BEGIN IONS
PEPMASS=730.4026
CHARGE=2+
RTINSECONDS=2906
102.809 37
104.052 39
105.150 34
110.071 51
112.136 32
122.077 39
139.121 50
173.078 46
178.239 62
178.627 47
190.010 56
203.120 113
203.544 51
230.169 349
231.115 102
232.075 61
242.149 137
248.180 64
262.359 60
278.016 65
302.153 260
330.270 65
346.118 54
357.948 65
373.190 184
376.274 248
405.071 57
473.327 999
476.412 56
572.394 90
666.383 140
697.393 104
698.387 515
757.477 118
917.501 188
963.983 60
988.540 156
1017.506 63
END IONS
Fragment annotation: 376.274 (y1 +K(tmt)); 473.327 (y2 +P); 572.394 (y3 +V); 757.477 (y5 +AN); 917.501 (y6 +C(cam)); 988.540 (y7 +A); 231.115 (b2 +MV); 302.153 (b3 +A); 373.190 (b4 +A); 203.120 (a2); 232.075 (internal-AC(cam)); 242.149 (internal-VAA); 346.118 (internal-C(cam)AN); 104.052 (immonium M); 230.169 (whole tag)
Peptide candidates: {"MVAAVAC(cam)ANVPK(tmt)": "99%"}
PTMs: carbamidomethylation on C7 and a TMT 6/10/11-plex tag on K12 | Formula: C60[13C]4H111N16[15N]O17S2 | Share of listed intensity explained: 63% | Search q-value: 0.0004 | Measured neutral mass: 1458.791 Da

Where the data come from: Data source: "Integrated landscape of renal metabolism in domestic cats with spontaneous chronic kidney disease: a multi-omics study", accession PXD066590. The sample was prepared from Felis catus. Sample conditions: material: kidney cortex. For digestion, trypsin was used. Mass spectrometer: Orbitrap Fusion Lumos.